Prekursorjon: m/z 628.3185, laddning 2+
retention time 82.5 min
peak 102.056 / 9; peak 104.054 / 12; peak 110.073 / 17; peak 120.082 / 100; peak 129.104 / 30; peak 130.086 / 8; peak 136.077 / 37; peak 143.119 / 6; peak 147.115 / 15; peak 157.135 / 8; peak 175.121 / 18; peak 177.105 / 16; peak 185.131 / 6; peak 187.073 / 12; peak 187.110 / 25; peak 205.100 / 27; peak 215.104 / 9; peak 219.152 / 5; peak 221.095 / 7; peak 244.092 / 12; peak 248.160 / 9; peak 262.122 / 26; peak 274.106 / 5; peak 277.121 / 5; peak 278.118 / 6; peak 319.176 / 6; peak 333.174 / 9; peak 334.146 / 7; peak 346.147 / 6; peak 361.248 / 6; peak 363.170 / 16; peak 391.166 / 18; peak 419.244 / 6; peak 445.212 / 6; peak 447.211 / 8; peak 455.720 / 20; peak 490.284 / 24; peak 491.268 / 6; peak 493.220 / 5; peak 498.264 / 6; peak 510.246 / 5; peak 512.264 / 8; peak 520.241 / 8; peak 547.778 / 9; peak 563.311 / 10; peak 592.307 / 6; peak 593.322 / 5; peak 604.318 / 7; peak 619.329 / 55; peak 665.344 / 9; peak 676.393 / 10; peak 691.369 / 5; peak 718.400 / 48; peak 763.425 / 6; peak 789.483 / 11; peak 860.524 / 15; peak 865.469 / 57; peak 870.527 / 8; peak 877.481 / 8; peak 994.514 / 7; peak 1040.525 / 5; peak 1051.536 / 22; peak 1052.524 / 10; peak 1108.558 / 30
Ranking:
  FGGEFVEAMIR | confident, 99%
Monoisotopic mass: 1254.6067 Da
Share of listed intensity explained: 55%
Backbone bonds with an ion: 9 of 10
Precursor neutral mass: 1254.622 Da
Order not fixed by the main ion series: M9-I10
Assigned peaks: {"immonium F": 120.082, "y7": 865.469, "y5": 619.329, "y6": 718.400, "y10": 1108.558, "b2": 205.100, "b3": 262.122, "y4": 490.284, "y9": 1051.536, "b4": 391.166, "y1": 175.121, "a4": 363.170, "a2": 177.105, "internal GE": 187.073, "immonium M": 104.054, "immonium E": 102.056, "y8": 994.514, "internal GEF": 334.146, "y3": 419.244, "internal EF": 277.121}

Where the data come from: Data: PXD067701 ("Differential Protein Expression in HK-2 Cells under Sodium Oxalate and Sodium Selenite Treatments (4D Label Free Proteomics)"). The sample was sourced from Homo sapiens. Conditions of this sample: strain: HK-2; material: cells. The protease used was trypsin. The fragmentation method was HCD, and the measurements were made on Q Exactive.